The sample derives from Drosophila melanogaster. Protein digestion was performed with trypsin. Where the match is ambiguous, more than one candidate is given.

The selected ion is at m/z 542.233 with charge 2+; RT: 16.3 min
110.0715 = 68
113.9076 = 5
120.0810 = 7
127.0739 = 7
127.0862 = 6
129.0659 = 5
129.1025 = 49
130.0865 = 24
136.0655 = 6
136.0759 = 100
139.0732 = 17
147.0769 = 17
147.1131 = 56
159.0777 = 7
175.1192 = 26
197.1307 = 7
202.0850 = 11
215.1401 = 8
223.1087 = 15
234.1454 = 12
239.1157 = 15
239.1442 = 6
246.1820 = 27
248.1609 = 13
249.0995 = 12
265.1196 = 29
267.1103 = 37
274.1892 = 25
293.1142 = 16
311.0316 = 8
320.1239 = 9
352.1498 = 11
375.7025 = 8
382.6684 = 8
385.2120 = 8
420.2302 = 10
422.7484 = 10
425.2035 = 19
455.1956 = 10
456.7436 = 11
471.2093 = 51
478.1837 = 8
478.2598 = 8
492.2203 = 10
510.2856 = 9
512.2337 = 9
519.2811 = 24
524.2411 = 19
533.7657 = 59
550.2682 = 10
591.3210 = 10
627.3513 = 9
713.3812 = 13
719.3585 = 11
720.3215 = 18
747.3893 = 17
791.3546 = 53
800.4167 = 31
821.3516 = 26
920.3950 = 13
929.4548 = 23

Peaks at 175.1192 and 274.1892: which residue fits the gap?
The spacing of 99.0700 matches valine (V), whose residue mass is 99.0684.

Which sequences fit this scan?
  YEASEDDVR (prob. 99%)

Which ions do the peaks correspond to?
imm Y 136.0759, y1 175.1192, a2 265.1196, y2 274.1892, b2 293.1142, y6-NH3^2 352.1498, y6 720.3215, y7 791.3546, y8 920.3950

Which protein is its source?
LD23875p (Dmel\CG10565, Q9VP77), residues 88 to 96.